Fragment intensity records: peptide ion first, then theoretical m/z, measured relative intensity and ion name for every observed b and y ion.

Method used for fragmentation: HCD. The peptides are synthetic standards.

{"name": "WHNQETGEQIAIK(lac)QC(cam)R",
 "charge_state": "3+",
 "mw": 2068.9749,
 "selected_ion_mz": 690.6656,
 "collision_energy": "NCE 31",
 "masses": [175.119, 324.146, 388.708, 427.183, 491.704, 555.734, 566.247, 612.276, 695.290, 704.336, 796.337, 804.394, 816.904, 853.359, 868.424, 873.926, 982.401, 1110.460, 1223.544, 1274.652, 1294.581, 1407.665],
 "heights": [816, 343, 35, 221, 225, 666, 221, 95, 399, 118, 267, 75, 66, 515, 67, 9, 483, 1000, 102, 86, 238, 39],
 "label": ["y1", "b2", "y5++", "b7++", "b8++", "b9++", "b4", "b10++", "b5", "b12++", "b6", "b13++", "y13++", "b7", "b14++", "y14++", "b8", "b9", "b10", "y10", "b11", "b12"]}

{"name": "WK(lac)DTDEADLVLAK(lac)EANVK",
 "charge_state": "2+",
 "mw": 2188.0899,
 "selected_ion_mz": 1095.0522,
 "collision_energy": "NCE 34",
 "masses": [147.113, 246.181, 360.224, 387.203, 431.261, 502.230, 560.304, 718.304, 760.420, 831.457, 944.541, 1033.411, 1043.609, 1156.694, 1271.721, 1342.758, 1471.800, 1687.875, 1802.902],
 "heights": [282, 154, 338, 628, 633, 417, 614, 98, 610, 818, 1000, 135, 370, 226, 349, 292, 139, 140, 219],
 "label": ["y1", "y2", "y3", "b2", "y4", "b3", "y5", "b5", "y6", "y7", "y8", "b8", "y9", "y10", "y11", "y12", "y13", "y15", "y16"]}

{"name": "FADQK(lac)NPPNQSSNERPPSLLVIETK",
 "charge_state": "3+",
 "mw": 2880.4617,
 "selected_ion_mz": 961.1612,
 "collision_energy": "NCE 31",
 "masses": [147.113, 189.105, 219.113, 248.160, 334.140, 377.203, 437.209, 462.198, 485.735, 490.287, 589.356, 606.786, 626.885, 662.314, 702.440, 748.428, 776.357, 791.944, 835.460, 873.410, 899.489, 956.510, 999.608, 1005.037, 1053.563, 1096.661, 1110.585, 1210.643, 1274.672, 1332.185, 1381.805, 1495.848, 1582.880, 1669.912, 1912.013],
 "heights": [179, 6, 86, 92, 51, 38, 8, 83, 13, 54, 27, 13, 21, 76, 20, 21, 85, 28, 18, 17, 54, 7, 3, 146, 1000, 20, 207, 21, 8, 5, 8, 3, 10, 2, 2],
 "label": ["y1", "y3++", "b2", "y2", "b3", "y3", "b7++", "b4", "b8++", "y4", "y5", "b10++", "y11++", "b5", "y6", "y13++", "b6", "y14++", "y15++", "b7", "y16++", "y17++", "y9", "y18++", "y19++", "y10", "y20++", "y21++", "y22++", "y23++", "y12", "y13", "y14", "y15", "y17"]}

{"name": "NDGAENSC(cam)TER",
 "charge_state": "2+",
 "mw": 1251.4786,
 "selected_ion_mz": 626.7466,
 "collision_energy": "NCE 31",
 "masses": [175.119, 230.077, 287.099, 304.162, 358.136, 405.209, 487.178, 565.240, 652.272, 766.315, 895.357, 966.395, 1023.416],
 "heights": [668, 601, 1000, 171, 256, 251, 60, 78, 150, 266, 785, 116, 439],
 "label": ["y1", "b2", "b3", "y2", "b4", "y3", "b5", "y4", "y5", "y6", "y7", "y8", "y9"]}

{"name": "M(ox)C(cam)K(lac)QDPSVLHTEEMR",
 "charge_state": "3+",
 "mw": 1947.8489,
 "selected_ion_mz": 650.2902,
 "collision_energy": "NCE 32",
 "masses": [175.119, 306.159, 318.628, 401.679, 435.202, 458.221, 507.755, 564.245, 599.798, 642.789, 657.311, 665.292, 721.341, 757.834, 802.351, 821.399, 915.435, 1014.504, 1101.536, 1198.589, 1313.615],
 "heights": [566, 378, 45, 171, 99, 221, 67, 157, 1000, 63, 186, 347, 56, 15, 761, 92, 408, 106, 49, 171, 30],
 "label": ["y1", "y2", "b4++", "y6++", "y3", "y7++", "y8++", "y4", "y10++", "b10++", "y11++", "y5", "y12++", "b12++", "y6", "y13++", "y7", "y8", "y9", "y10", "y11"]}

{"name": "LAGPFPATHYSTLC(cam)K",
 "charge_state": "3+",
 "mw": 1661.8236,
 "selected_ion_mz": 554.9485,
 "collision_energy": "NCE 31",
 "masses": [147.113, 185.128, 242.150, 307.143, 339.203, 420.228, 454.718, 486.271, 521.275, 540.761, 571.785, 589.287, 608.307, 662.821, 739.858, 755.409, 771.371, 775.377, 892.468, 908.429, 1080.514, 1177.567, 1243.611, 1324.635],
 "heights": [357, 481, 93, 147, 3, 44, 20, 18, 23, 20, 13, 1000, 154, 215, 136, 59, 121, 108, 16, 93, 54, 337, 18, 103],
 "label": ["y1", "b2", "b3", "y2", "b4", "y3", "y7++", "b5", "y4", "y9++", "b11++", "y10++", "y5", "y11++", "y13++", "b8", "y6", "y14++", "b9", "y7", "y9", "y10", "b12", "y11"]}

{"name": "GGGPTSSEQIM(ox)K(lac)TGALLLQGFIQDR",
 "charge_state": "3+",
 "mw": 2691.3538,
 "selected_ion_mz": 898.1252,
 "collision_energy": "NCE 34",
 "masses": [175.119, 269.124, 290.146, 370.172, 418.204, 457.204, 531.289, 544.236, 678.357, 681.814, 710.325, 735.378, 745.843, 801.337, 863.437, 914.421, 976.521, 1061.457, 1089.605, 1202.689, 1261.573, 1273.726, 1330.748, 1362.621, 1431.795, 1490.679, 1603.763],
 "heights": [404, 63, 66, 106, 207, 60, 167, 26, 187, 65, 152, 1000, 117, 95, 809, 125, 821, 113, 453, 197, 44, 56, 163, 24, 63, 96, 29],
 "label": ["y1", "b4", "y2", "b5", "y3", "b6", "y4", "b7", "y5", "b13++", "b14++", "y6", "b15++", "b9", "y7", "b10", "y8", "b11", "y9", "y10", "b12", "y11", "y12", "b13", "y13", "b15", "b16"]}

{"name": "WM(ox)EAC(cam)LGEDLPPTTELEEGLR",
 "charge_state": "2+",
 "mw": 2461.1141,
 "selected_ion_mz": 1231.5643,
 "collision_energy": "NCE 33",
 "masses": [175.119, 334.122, 345.224, 463.165, 474.267, 534.202, 621.322, 716.394, 1144.584, 1241.637, 1354.721, 1469.748, 1655.812],
 "heights": [120, 114, 75, 137, 98, 121, 205, 113, 176, 1000, 172, 152, 158],
 "label": ["y1", "b2", "y3", "b3", "y4", "b4", "y11++", "y6", "y10", "y11", "y12", "y13", "y15"]}

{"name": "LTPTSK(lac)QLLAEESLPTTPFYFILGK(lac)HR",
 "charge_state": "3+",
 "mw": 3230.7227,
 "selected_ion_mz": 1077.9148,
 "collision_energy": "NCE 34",
 "masses": [175.119, 215.139, 312.178, 569.315, 675.372, 682.399, 795.484, 824.946, 828.446, 941.530, 942.552, 1105.615, 1125.651, 1252.684, 1349.736, 1450.784, 1648.885],
 "heights": [305, 134, 68, 255, 136, 351, 174, 98, 84, 72, 307, 261, 139, 154, 1000, 94, 790],
 "label": ["y1", "b2", "y2", "y4", "y10++", "y5", "y6", "y13++", "b7", "b8", "y7", "y8", "b10", "y9", "y10", "y11", "y13"]}